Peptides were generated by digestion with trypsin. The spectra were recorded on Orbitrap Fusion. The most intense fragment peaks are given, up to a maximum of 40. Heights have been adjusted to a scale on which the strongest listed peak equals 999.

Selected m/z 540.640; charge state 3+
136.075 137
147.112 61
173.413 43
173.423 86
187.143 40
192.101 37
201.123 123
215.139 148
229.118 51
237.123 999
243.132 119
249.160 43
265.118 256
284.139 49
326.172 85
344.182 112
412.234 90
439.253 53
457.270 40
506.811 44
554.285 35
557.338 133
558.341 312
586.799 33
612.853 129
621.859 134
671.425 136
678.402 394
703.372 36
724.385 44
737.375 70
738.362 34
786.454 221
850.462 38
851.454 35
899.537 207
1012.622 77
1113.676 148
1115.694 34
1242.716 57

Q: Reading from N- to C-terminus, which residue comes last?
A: K, that is, lysine.

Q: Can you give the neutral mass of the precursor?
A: 1618.898 Da, calculated as (m/z − 1.00728) × 3.

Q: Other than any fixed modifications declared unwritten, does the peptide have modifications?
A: No, none.

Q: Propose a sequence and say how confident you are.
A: TYIETLLDLPWKK
Assignment confidence: 99%
Next best: -

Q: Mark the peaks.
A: 136.075 is immonium Y, 147.112 is y1+, 187.143 is int TL-CO, 201.123 is int LD-CO, 215.139 is int TL, 229.118 is int LD, 237.123 is a2+, 243.132 is int IE, 265.118 is b2+, 284.139 is int PW, 326.172 is int DLP, 344.182 is int IET, 412.234 is int PWK, 439.253 is int LDLP, 457.270 is int IETL, 506.811 is y8++, 557.338 is y9++, 558.341 is y4+, 612.853 is y10-H2O++, 621.859 is y10++, 671.425 is y5+, 678.402 is y11++, 703.372 is b6-H2O+, 786.454 is y6+, 899.537 is y7+, 1012.622 is y8+, 1113.676 is y9+, 1242.716 is y10+